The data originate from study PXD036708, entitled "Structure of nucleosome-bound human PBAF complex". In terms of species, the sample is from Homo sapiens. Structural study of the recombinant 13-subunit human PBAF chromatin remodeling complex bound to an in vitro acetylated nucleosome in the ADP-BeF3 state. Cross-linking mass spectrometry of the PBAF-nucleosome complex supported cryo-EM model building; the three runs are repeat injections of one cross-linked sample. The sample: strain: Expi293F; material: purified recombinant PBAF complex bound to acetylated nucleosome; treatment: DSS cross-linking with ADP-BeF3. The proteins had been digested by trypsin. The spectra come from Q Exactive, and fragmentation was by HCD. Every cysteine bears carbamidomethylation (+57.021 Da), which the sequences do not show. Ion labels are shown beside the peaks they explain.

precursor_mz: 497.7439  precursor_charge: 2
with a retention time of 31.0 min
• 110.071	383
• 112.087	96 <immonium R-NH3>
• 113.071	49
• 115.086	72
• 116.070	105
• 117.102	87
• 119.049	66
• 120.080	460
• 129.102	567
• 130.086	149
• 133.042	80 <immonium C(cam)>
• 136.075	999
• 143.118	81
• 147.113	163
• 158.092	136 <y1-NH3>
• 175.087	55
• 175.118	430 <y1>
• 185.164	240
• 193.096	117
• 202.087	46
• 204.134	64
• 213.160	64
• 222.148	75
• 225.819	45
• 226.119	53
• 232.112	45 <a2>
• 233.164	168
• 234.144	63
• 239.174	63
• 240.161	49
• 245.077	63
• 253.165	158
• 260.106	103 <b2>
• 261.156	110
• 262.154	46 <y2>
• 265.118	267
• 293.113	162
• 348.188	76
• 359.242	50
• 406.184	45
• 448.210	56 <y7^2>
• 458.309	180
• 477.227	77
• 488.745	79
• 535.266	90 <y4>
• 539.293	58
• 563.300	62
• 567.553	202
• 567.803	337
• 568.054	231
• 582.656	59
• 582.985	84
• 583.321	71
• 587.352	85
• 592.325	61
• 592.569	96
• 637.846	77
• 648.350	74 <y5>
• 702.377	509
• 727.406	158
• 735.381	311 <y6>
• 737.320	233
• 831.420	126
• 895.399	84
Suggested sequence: VCSICLSR
Probability: 99%
Chemical formula: C39H71N13O13S2
Mass error: -0.3 ppm
Explained intensity: 15%
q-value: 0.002
Protein: Cell division cycle 7-related protein kinase (CDC7, O00311)
Species: Homo sapiens
Measured neutral mass: 993.473 Da